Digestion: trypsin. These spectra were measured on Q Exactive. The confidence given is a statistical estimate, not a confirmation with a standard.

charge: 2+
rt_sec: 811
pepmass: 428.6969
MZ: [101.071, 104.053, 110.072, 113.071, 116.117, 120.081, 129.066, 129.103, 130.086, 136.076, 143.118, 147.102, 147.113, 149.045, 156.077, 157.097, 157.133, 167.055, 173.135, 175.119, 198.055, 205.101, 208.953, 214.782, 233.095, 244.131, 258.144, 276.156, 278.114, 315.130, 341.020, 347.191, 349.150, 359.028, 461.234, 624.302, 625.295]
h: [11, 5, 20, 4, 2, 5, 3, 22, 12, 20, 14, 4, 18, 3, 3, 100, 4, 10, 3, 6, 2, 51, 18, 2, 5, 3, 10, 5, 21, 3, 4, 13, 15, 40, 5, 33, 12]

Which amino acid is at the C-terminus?
Lysine, K.

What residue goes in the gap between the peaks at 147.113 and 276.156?
Gap: 129.043 | Match: glutamate (E) | Residue mass: 129.043

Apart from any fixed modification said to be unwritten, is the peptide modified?
No, there is none to report.

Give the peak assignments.
147.113 = y(1) +K, 276.156 = y(2) +E, 347.191 = y(3) +A, 461.234 = y(4) +N, 624.302 = y(5) +Y, 233.095 = b(2) +TM, 129.103 = y(1)-H2O, 130.086 = y(1)-NH3, 258.144 = y(2)-H2O, 205.101 = a(2), 315.130 = int NAE, 349.150 = int YNA, 104.053 = imm(M), 136.076 = imm(Y)

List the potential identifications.
1. TMYNAEK | 98%

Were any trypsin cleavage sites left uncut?
Zero.

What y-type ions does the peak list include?
y1, y2, y3, y4 and y5.

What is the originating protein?
Small ribosomal subunit protein uS8c (Os02g0478600, A0A0P0VJ25), residues 13 to 19 (shared; other genes: 1).